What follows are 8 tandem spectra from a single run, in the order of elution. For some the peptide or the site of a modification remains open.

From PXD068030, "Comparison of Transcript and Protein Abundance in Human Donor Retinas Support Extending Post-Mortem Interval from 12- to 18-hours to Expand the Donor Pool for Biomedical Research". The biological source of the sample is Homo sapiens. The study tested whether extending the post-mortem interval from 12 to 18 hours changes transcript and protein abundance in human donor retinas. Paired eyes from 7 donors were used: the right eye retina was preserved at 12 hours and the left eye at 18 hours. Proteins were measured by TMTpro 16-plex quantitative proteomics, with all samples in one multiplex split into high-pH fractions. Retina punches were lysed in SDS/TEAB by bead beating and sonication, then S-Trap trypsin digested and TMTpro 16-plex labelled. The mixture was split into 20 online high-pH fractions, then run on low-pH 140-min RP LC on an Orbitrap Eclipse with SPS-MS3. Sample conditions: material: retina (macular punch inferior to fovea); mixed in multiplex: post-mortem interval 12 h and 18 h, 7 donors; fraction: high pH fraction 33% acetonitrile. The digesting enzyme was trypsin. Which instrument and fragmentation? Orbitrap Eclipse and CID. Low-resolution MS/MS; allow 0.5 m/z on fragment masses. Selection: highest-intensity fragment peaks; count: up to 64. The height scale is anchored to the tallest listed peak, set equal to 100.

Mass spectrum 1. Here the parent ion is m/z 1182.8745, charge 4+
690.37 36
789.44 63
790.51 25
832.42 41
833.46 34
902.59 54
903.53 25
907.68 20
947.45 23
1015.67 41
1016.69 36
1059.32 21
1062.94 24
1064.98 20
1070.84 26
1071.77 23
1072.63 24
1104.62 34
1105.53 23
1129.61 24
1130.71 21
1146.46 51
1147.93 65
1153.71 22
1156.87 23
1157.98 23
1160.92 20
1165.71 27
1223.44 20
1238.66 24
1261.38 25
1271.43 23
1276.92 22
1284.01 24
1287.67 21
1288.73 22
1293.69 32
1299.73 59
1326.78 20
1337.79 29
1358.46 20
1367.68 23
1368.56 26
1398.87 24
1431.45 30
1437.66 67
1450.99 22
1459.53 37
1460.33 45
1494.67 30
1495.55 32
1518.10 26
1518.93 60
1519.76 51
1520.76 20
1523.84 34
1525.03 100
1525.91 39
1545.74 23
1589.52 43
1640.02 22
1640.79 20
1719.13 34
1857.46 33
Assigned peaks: 832.42 (y7) | 947.45 (y8 +D) | 1287.67 (y11 +INL) | 1494.67 (y25++) | 1059.32 (y27+++ +ST) | 690.37 (b4) | 789.44 (b5 +V) | 902.59 (b6 +I) | 1015.67 (b7 +L) | 1072.63 (b8 +G) | 1129.61 (b9 +G) | 1293.69 (b21++) | 1070.84 (b27+++) | 1104.62 (b28+++ +T) | 790.51 (b5 isotope) | 903.53 (b6 isotope) | 1130.71 (b9 isotope)
Proposed peptide: [TMTpro]-SLANVILGGYGTTSTAGGK[TMTpro]PMEISGTHTEINLDNAIDMIR via the M+2 peak
Probability correct: 0.80
Alternatives: [TMTpro]-SLANVILGGYGTTSTAGGK[TMTpro]PMEISGTHTEIN[Deamidated]LDNAIDMIR via the M+1 peak (0.10)
A deamidated peptide is hard to tell from a heavier isotope of the unmodified one.
Measured neutral mass: 4727.469 Da (M+2 peak)

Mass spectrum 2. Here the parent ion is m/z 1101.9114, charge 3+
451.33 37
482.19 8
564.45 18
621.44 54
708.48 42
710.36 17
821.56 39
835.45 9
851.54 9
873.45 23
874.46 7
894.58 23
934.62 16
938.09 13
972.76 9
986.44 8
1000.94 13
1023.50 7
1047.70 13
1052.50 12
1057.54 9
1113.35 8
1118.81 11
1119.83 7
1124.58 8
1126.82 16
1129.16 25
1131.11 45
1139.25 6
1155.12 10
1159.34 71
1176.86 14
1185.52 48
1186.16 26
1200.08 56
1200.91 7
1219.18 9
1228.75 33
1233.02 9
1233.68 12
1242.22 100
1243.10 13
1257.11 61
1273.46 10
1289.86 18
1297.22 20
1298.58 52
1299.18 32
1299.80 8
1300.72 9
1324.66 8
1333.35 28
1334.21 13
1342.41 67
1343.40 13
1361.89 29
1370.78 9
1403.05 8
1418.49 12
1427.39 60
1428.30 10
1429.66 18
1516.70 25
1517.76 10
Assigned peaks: 451.33 (y1 +K[TMTpro]) | 564.45 (y2 +L) | 621.44 (y3 +G) | 708.48 (y4 +S) | 821.56 (y5 +L) | 934.62 (y6 +I) | 1047.70 (y7 +L) | 1118.81 (y8 +A) | 894.58 (y15++) | 938.09 (y16++ +S) | 1300.72 (y23++) | 851.54 (b5) | 1023.50 (b7 +N[Deamidated]G) | 1124.58 (b8 +T) | 1429.66 (b11 +SMS) | 1516.70 (b12 +S) | 1129.16 (b20++) | 1185.52 (b21++ +L) | 1242.22 (b22++ +I) | 1298.58 (b23++ +L) | 1342.41 (b24++ +S) | 1370.78 (b25++ +G) | 1427.39 (b26++ +L) | 972.76 (y17-H2O++) | 1324.66 (b10-H2O) | 1289.86 (b23-H2O++) | 1333.35 (b24-H2O++) | 1361.89 (b25-H2O++) | 1119.83 (y8 isotope) | 1517.76 (b12 isotope)
Proposed peptide: [TMTpro]-GTQLM[Oxidation]N[Deamidated]GTSMSSPNAC[Carbamidomethyl]GGIALILSGLK[TMTpro]
Probability correct: 0.85
Alternatives: [TMTpro]-GTQLMN[Deamidated]GTSM[Oxidation]SSPNAC[Carbamidomethyl]GGIALILSGLK[TMTpro] (0.05)
These differ only in where the modification sits.
Measured neutral mass: 3302.712 Da
Order not shown by the fragments: G1-L4, N6-G7, S9-S11, P13-I19

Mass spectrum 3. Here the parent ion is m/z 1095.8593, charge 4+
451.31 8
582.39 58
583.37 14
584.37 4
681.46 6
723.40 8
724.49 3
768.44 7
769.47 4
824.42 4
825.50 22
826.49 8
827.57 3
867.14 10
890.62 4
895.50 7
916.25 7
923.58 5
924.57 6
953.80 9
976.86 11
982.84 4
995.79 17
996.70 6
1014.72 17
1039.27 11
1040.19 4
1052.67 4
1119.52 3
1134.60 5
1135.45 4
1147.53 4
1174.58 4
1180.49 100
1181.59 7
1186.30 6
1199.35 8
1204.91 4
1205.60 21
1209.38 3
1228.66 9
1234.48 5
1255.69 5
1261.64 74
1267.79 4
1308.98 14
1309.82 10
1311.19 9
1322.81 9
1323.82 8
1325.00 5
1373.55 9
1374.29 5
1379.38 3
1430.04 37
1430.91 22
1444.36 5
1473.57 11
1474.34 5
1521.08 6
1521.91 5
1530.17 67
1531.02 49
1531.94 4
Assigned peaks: 451.31 (y1 +K[TMTpro]) | 582.39 (y2 +M) | 681.46 (y3 +V) | 768.44 (y4 +S) | 825.50 (y5 +G) | 924.57 (y6 +V) | 1322.81 (y10) | 824.42 (b5) | 895.50 (b6 +A) | 1134.60 (b9 +PAA) | 890.62 (b15++) | 995.79 (b17++ +PL) | 1039.27 (b18++ +S) | 1308.98 (b23++) | 1373.55 (b24++ +E) | 1430.04 (b25++ +I) | 1473.57 (b26++ +S) | 1530.17 (b27++ +L) | 1180.49 (y32-H2O+++) | 583.37 (y2 isotope) | 769.47 (y4 isotope) | 826.49 (y5 isotope) | 1135.45 (b9 isotope) | 1323.82 (y10 isotope)
Proposed peptide: [TMTpro]-N[Deamidated]SFGLAPAAPLQVHAPLSPNQTVEISLPLSTVGSVMK[TMTpro]
Probability correct: 0.90
Alternatives: -
Measured neutral mass: 4379.408 Da
Order not shown by the fragments: N1-L5, P7-A9, P10-A15, P16-L17, P19-V23, P28-T31

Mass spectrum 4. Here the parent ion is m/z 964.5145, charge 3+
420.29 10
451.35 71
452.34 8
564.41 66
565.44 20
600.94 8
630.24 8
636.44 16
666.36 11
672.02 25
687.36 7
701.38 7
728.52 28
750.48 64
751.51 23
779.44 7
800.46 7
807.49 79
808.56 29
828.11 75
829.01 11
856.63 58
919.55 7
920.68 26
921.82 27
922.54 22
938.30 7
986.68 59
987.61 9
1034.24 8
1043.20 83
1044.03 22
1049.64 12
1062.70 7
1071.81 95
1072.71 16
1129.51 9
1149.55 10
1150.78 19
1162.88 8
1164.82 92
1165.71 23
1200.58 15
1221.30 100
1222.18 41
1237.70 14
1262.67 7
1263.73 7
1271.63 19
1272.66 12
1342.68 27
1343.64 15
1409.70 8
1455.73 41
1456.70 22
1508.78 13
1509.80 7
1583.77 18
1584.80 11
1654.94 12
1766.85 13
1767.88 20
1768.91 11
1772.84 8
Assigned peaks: 451.35 (y1 +K[TMTpro]) | 564.41 (y2 +L) | 750.48 (y3 +W) | 807.49 (y4 +G) | 920.68 (y5 +I) | 1049.64 (y6 +E) | 1237.70 (y8 +GM) | 1129.51 (b6) | 1200.58 (b7 +A) | 600.94 (b7++) | 1271.63 (b8 +A) | 636.44 (b8++) | 1342.68 (b9 +A) | 672.02 (b9++) | 1455.73 (b10 +L) | 728.52 (b10++) | 1583.77 (b11 +Q) | 1654.94 (b12 +A) | 828.11 (b12++) | 856.63 (b13++ +G) | 921.82 (b14++ +M) | 986.68 (b15++ +E) | 1043.20 (b16++ +I) | 1071.81 (b17++ +G) | 1164.82 (b18++ +W) | 1221.30 (b19++ +L) | 1034.24 (b16-H2O++) | 1062.70 (b17-H2O++) | 452.34 (y1 isotope) | 565.44 (y2 isotope) | 751.51 (y3 isotope) | 808.56 (y4 isotope) | 1272.66 (b8 isotope) | 1343.64 (b9 isotope) | 1456.70 (b10 isotope) | 1584.80 (b11 isotope)
Proposed peptide: [TMTpro]-EEFQQYAAALQAGMEIGWLK[TMTpro]
Probability correct: 0.99
Alternatives: -
Measured neutral mass: 2890.522 Da
Order not shown by the fragments: E1-Y6

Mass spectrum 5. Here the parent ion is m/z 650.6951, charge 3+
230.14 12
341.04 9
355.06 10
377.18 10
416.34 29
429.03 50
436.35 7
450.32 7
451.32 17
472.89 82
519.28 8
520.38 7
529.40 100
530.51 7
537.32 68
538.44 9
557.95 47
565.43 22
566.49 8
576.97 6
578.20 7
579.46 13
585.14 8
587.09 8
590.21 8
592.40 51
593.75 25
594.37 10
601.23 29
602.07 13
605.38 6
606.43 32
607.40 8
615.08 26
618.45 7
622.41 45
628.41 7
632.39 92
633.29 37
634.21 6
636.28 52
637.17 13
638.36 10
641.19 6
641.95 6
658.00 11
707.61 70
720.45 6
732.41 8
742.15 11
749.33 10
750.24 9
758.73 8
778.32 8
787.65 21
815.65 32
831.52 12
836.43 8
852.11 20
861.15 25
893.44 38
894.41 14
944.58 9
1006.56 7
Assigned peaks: 230.14 (y2 +PN) | 377.18 (y3 +F) | 537.32 (y4 +C[Carbamidomethyl]) | 636.28 (y5 +V) | 749.33 (y6 +L) | 836.43 (y7 +S) | 893.44 (y8 +G) | 1006.56 (y9 +L) | 732.41 (b4) | 831.52 (b5 +V) | 944.58 (b6 +L) | 529.40 (b7++ +L) | 557.95 (b8++ +G) | 658.00 (b10++ +SL) | 707.61 (b11++ +V) | 787.65 (b12++ +C[Carbamidomethyl]) | 861.15 (b13++ +F) | 519.28 (y4-H2O) | 592.40 (b9-H2O++) | 852.11 (b13-H2O++) | 538.44 (y4 isotope) | 637.17 (y5 isotope) | 894.41 (y8 isotope)
Proposed peptide: [TMTpro]-VEAQVLLGSLVC[Carbamidomethyl]FPN
Probability correct: 0.90
Alternatives: -
Measured neutral mass: 1949.063 Da
Order not shown by the fragments: V1-Q4, P14-N15

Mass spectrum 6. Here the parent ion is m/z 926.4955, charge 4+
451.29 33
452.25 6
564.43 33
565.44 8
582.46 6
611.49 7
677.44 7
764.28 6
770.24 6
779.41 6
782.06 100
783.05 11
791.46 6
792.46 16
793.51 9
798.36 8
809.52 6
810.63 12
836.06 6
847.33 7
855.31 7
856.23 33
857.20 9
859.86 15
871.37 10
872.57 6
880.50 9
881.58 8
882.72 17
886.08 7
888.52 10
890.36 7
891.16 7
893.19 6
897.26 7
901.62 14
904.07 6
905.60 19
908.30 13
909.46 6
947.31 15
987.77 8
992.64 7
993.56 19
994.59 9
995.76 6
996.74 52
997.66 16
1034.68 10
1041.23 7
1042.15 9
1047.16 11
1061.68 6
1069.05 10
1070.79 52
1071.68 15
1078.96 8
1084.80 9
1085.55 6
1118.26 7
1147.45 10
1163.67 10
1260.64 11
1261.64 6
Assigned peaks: 451.29 (y1 +K[TMTpro]) | 564.43 (y2 +I) | 677.44 (y3 +I) | 792.46 (y4 +D) | 856.23 (y14++) | 905.60 (y15++ +V) | 1042.15 (y17++ +C[Carbamidomethyl]L) | 1070.79 (y18++ +G) | 880.50 (b5) | 993.56 (b6 +I) | 1163.67 (b8 +GL) | 782.06 (b12++) | 810.63 (b13++ +G) | 947.31 (b15++ +C[Carbamidomethyl]L) | 996.74 (b16++ +V) | 1260.64 (b9-H2O) | 452.25 (y1 isotope) | 565.44 (y2 isotope) | 793.51 (y4 isotope) | 994.59 (b6 isotope)
Proposed peptide: [TMTpro]-ANLNYIGLDGNIGC[Carbamidomethyl]LVN[Deamidated]GAGLAMATMDIIK[TMTpro] via the M+1 peak
Probability correct: 0.85
Alternatives: -
Measured neutral mass: 3701.953 Da (M+1 peak)
Order not shown by the fragments: A1-Y5, G7-L8, D9-I12, C14-L15, N17-M26

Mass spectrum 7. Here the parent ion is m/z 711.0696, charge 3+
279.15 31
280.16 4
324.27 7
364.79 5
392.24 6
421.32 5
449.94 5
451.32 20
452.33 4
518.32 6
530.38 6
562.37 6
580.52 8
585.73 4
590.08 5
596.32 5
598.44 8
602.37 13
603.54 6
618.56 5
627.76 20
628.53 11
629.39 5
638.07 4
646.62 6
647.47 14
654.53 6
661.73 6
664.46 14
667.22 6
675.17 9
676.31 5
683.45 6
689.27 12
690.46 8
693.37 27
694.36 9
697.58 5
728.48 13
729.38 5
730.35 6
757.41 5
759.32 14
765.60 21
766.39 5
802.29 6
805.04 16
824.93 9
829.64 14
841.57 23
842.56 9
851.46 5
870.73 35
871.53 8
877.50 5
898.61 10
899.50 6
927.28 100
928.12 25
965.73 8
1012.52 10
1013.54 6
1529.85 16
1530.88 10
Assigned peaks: 279.15 (y2 +PY) | 392.24 (y3 +L) | 602.37 (y5 +PI) | 730.35 (y6 +Q) | 877.50 (y7 +F) | 518.32 (b2 +[TMTpro]-VN) | 728.48 (b4 +PI) | 841.57 (b5 +L) | 898.61 (b6 +G) | 562.37 (b8++ +PQ) | 627.76 (b9++ +M) | 1529.85 (b11 +FQ) | 765.60 (b11++) | 870.73 (b13++ +PI) | 927.28 (b14++ +L) | 598.44 (b3-NH3) | 805.04 (b12-H2O++) | 603.54 (y5 isotope) | 729.38 (b4 isotope) | 842.56 (b5 isotope) | 899.50 (b6 isotope) | 1530.88 (b11 isotope)
Proposed peptide: [TMTpro]-VNPILGPQMFQPILPY
Probability correct: 0.99
Alternatives: -
Measured neutral mass: 2130.187 Da
Order not shown by the fragments: V1-N2, P3-I4, P7-Q8, P12-I13, P15-Y16

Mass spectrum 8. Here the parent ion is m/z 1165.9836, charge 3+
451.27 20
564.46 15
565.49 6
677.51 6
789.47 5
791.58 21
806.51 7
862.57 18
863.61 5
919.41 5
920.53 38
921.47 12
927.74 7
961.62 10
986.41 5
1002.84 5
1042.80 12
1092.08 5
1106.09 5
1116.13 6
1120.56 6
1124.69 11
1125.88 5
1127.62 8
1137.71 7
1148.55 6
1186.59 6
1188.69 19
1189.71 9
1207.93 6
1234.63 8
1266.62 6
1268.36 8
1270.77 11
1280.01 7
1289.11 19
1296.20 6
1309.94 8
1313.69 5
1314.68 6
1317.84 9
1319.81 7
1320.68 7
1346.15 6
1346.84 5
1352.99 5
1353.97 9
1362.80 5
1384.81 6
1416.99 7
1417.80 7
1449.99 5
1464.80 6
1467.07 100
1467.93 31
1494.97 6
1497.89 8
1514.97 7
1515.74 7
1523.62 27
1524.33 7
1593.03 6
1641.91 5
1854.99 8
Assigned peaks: 451.27 (y1 +K[TMTpro]) | 564.46 (y2 +L) | 677.51 (y3 +L) | 791.58 (y4 +N) | 862.57 (y5 +A) | 961.62 (y6 +V) | 1124.69 (y7 +Y) | 1494.97 (y10 +LQE) | 1641.91 (y11 +F) | 1106.09 (y16++) | 1289.11 (y20++) | 806.51 (b5) | 920.53 (b6 +N) | 1188.69 (b9 +PGN) | 1384.81 (b11 +PV) | 1854.99 (b15) | 1186.59 (b19++) | 1268.36 (b20++ +Y) | 1317.84 (b21++ +V) | 1467.07 (b24++ +ANL) | 1523.62 (b25++ +L) | 565.49 (y2 isotope) | 863.61 (y5 isotope) | 921.47 (b6 isotope) | 1125.88 (y7 isotope) | 1189.71 (b9 isotope)
Proposed peptide: [TMTpro]-ISTSLNPGNPVNN[Deamidated]QIFLQEYVANLLK[TMTpro]
Probability correct: 0.45
Alternatives: [TMTpro]-ISTSLNPGNPVN[Deamidated]NQIFLQEYVANLLK[TMTpro] (0.35); [TMTpro]-ISTSLNPGNPVNNQ[Deamidated]IFLQEYVANLLK[TMTpro] (0.15)
These differ only in where the modification sits.
Measured neutral mass: 3494.929 Da